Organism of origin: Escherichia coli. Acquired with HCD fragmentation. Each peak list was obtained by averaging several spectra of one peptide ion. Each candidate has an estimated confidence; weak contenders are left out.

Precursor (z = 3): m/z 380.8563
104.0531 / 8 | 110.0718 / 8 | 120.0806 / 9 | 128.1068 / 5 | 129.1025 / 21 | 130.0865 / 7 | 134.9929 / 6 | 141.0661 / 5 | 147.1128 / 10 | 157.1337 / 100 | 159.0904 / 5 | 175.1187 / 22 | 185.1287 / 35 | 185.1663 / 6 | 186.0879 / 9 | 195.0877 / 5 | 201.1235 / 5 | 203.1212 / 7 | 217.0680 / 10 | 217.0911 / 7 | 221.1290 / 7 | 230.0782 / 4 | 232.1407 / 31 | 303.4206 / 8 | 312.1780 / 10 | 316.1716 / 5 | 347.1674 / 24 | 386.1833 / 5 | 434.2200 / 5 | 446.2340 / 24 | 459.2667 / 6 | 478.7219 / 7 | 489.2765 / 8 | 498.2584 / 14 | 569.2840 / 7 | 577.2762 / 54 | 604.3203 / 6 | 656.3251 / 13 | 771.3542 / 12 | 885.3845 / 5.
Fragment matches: 110.0718 (imm(H)), 157.1337 (a2), 159.0904 (imm(W)), 175.1187 (y1), 185.1287 (b2), 186.0879 (int. AN), 230.0782 (int. ND), 312.1780 (y2), 386.1833 (y6 2+), 478.7219 (y8 2+), 498.2584 (y3), 656.3251 (y5), 771.3542 (y6), 885.3845 (y7)
Candidate sequences:
1. ALANDSAWHR, probability 99%
Chemical formula: C49H73N17O15
Monoisotopic mass: 1139.5472 Da
Intensity explained: 46%
Species: Escherichia coli